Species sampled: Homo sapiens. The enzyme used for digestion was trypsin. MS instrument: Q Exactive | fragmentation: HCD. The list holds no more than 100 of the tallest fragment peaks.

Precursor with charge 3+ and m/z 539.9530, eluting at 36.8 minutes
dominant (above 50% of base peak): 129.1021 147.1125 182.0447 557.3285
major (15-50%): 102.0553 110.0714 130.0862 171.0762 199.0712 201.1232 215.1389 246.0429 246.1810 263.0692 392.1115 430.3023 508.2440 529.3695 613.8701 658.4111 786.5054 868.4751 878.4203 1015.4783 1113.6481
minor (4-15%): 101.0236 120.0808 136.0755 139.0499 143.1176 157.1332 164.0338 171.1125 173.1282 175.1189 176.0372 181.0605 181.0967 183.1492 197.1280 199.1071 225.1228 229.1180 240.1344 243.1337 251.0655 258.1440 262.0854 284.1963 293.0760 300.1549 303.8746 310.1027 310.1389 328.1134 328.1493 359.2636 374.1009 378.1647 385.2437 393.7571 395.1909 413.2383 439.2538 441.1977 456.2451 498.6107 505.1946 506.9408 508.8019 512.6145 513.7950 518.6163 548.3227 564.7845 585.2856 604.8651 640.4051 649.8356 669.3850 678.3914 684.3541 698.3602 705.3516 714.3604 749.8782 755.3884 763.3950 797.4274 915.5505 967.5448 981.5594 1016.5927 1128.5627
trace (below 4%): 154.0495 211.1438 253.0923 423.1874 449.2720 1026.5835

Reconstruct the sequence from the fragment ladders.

The neutral mass is 1616.837 Da for the 3+ precursor at m/z 539.9530.

Reading the y ions from the C-terminus, with water plus a proton (19.018) as the start:
y1 147.1125: +128.0947 = K
y2 246.1810: +99.0685 = V
y3 359.2636: +113.0826 = L/I
y4 430.3023: +71.0387 = A
y5 529.3695: +99.0672 = V
y6 658.4111: +129.0416 = E
y7 786.5054: +128.0943 = K
y8 915.5505: +129.0451 = E
y9 1016.5927: +101.0422 = T
y10 1113.6481: +97.0554 = P
Final y -> MH+: 504.20 = a gap that this step does not resolve

Start at 1.007 (a proton) and follow the b series from the N-terminus:
b2 263.0692: +262.0619 = a gap, perhaps D + M(+15.99), or M + M
b3 392.1115: +129.0423 = E
b4 505.1946: +113.0831 = L/I

What the steps support is <262.0619>ELPTEKEVALVK; they leave the rest open. Any L could be I.

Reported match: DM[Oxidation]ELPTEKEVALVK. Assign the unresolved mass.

262.0619 Da is DM[Oxidation], whose residues add up to 262.062.
The peptide's calculated mass is 1616.833 Da.

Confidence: very high
Labelled peaks:
immonium E: 102.0553
y1-H2O+: 129.1021
y1-NH3+: 130.0862
y1+: 147.1125
b2-CH4SO+: 199.0712
y2+: 246.1810
b2+: 263.0692
internal VAL: 284.1963
internal EVA: 300.1549
internal PTE-H2O: 310.1389
b3-CH4SO+: 328.1134
internal PTE: 328.1493
y3+: 359.2636
b3-H2O+: 374.1009
y7-NH3++: 385.2437
b3+: 392.1115
y7++: 393.7571
internal EVAL: 413.2383
y4+: 430.3023
b4-CH4SO+: 441.1977
y8-H2O++: 449.2720
internal PTEK: 456.2451
b4+: 505.1946
y9++: 508.8019
parent-CH4SO+++: 518.6163
y5+: 529.3695
y10-H2O++: 548.3227
y10++: 557.3285
internal PTEKE: 585.2856
y11-H2O++: 604.8651
y11++: 613.8701
y6-H2O+: 640.4051
y6+: 658.4111
y12-H2O++: 669.3850
y12++: 678.3914
internal PTEKEV: 684.3541
y7+: 786.5054
y8+: 915.5505
y9+: 1016.5927
y10+: 1113.6481